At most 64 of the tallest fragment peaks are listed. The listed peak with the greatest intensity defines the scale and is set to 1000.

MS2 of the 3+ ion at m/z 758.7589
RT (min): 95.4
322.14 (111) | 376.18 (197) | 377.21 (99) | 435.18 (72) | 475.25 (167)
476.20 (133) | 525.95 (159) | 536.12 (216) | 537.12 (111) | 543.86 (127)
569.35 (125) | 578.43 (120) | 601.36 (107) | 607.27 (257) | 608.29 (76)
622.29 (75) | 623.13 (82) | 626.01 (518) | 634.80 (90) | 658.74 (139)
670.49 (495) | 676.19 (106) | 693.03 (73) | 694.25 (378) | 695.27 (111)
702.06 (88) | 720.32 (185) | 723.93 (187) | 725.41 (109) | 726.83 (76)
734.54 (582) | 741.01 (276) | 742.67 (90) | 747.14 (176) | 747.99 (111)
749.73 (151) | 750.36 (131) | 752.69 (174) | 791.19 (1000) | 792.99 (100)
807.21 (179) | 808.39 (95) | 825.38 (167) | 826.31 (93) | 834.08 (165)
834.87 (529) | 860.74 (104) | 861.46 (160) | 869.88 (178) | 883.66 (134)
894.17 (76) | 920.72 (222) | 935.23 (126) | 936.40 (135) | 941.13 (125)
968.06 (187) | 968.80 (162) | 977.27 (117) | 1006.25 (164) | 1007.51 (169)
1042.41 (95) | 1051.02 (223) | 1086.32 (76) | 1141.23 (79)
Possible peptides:
  [TMT6plex]-ETVHSVSVSLAQLSATIFR: 99%
Modified residues: a TMT 6/10/11-plex tag on the N-terminus
Mass error: -1.5 ppm
Explained intensity: 56%
Bond coverage: 9 of 18
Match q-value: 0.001
Protein: Importin-4 (Ipo4, Q8VI75)
Organism: Mus musculus
Neutral mass: 2273.255 Da
Residues the ladder does not order: E1-S9, F18-R19
Assigned peaks: 322.14 y2; 435.18 y3; 536.12 y4; 569.35 b9-H2O^2+; 578.43 b9^2+; 607.27 y5; 608.29 y5 M+1; 626.01 b10-H2O^2+; 634.80 b10^2+; 670.49 b11^2+; 676.19 y6-H2O; 694.25 y6; 695.27 y6 M+1; 725.41 b12-H2O^2+; 734.54 b12^2+; 752.69 p-H2O^3+; 791.19 b13^2+; 807.21 y7; 808.39 y7 M+1; 834.87 b14^2+; 869.88 b15^2+; 920.72 b16^2+; 935.23 y8; 968.06 b17-H2O^2+; 977.27 b17^2+; 1006.25 y9

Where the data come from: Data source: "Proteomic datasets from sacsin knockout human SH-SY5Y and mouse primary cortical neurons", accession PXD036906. The sample originates from Mus musculus. Proteins were cut into peptides with trypsin. Fragmentation by CID. Fragment tolerance: 0.5 m/z.